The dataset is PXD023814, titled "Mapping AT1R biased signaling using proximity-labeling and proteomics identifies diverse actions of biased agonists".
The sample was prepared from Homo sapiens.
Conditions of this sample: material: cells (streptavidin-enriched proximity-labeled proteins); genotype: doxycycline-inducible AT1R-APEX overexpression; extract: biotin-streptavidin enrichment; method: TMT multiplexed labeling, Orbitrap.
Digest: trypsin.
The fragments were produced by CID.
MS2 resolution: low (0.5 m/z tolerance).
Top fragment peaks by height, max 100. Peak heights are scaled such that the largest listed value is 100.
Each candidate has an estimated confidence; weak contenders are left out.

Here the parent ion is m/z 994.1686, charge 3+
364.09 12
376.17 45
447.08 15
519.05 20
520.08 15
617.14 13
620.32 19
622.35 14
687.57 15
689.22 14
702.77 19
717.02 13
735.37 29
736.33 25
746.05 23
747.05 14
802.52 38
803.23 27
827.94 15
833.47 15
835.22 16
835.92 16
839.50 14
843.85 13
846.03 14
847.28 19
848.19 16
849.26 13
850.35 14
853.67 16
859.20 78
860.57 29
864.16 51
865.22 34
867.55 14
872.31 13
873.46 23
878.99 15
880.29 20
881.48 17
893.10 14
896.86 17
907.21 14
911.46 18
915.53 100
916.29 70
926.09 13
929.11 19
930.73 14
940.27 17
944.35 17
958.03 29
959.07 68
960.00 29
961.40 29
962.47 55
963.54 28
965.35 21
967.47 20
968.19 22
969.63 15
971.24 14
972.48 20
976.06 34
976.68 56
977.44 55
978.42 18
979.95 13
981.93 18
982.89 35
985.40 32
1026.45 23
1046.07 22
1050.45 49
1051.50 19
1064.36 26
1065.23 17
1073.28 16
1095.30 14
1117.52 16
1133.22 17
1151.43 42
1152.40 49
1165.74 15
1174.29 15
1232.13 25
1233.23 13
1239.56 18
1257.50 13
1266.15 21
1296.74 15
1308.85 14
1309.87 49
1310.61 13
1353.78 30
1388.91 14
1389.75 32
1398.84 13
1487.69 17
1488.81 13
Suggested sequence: [+229.1629]-ISGESMESTPELLLISSLEDTNETR
Probability: 99%
Mods: a TMT 6/10/11-plex tag on the N-terminus | Molecular formula: C122[13C]4H211N30[15N]O49S | Bonds covered: 7 of 24 | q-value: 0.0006 | Protein: C-myc promoter-binding protein (DENND4A, Q7Z401) | Residues: 978-1002 | Species: Homo sapiens | Observed mass: 2979.484 Da | Residues the ladder does not order: I1-S8, T9-L14, I15-S16, S17-L18, N22-R25
Assignments:
519.05 → y(4)
620.32 → y(5)
689.22 → y(12)(2+) or b(11)(2+)
735.37 → y(6)
746.05 → y(13)(2+) or b(12)(2+)
802.52 → y(14)(2+) or b(13)(2+)
847.28 → y(7)-NH3
859.20 → b(14)(2+)
864.16 → y(7)
865.22 → y(7)+i
915.53 → y(16)(2+) or b(15)(2+)
959.07 → b(16)(2+)
1050.45 → b(8)
1051.50 → b(8)+i
1064.36 → y(9)
1065.23 → y(9)+i
1151.43 → y(10) or b(9)